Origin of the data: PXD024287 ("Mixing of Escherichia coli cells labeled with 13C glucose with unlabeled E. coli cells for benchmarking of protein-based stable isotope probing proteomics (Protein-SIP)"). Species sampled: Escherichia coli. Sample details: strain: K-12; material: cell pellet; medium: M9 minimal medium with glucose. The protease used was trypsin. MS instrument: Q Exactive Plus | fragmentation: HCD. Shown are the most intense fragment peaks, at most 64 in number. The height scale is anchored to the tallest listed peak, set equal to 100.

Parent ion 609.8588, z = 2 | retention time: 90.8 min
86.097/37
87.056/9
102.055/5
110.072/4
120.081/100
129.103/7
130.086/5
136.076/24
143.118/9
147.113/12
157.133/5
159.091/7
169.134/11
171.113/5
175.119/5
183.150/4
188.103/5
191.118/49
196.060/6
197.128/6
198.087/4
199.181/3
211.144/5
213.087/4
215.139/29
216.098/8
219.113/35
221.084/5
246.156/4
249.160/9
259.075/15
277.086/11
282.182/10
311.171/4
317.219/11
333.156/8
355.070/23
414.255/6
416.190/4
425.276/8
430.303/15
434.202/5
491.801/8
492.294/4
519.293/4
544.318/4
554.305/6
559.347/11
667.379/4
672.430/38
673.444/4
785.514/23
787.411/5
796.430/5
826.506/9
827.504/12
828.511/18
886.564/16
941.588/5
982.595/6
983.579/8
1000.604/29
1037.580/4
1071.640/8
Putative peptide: FANTLLELGIK
Confidence: very strong, 99%
Not ruled out: none close
Modified residues: none; Monoisotopic mass: 1217.7020 Da; Precursor error: +0.9 ppm; Intensity explained: 67%; Bond coverage: 9 of 10; Organism: Escherichia coli; Order taken from the database: G9-I10
Marked peaks: 86.097 is immonium L/I | 87.056 is immonium N | 102.055 is immonium E | 120.081 is immonium F | 129.103 is y1-H2O | 130.086 is y1-NH3 | 143.118 is int. LG-CO | 147.113 is y1 | 171.113 is int. LG | 188.103 is int. NT-CO | 191.118 is a2 | 197.128 is int. TL-H2O | 198.087 is int. NT-H2O | 215.139 is int. TL | 216.098 is int. NT | 219.113 is b2 | 317.219 is y3 | 333.156 is b3 | 416.190 is b4-H2O | 430.303 is y4 | 434.202 is b4 | 491.801 is y9-H2O(2+) | 492.294 is y9-NH3(2+) | 559.347 is y5 | 672.430 is y6 | 785.514 is y7 | 886.564 is y8 | 982.595 is y9-H2O | 983.579 is y9-NH3 | 1000.604 is y9 | 1071.640 is y10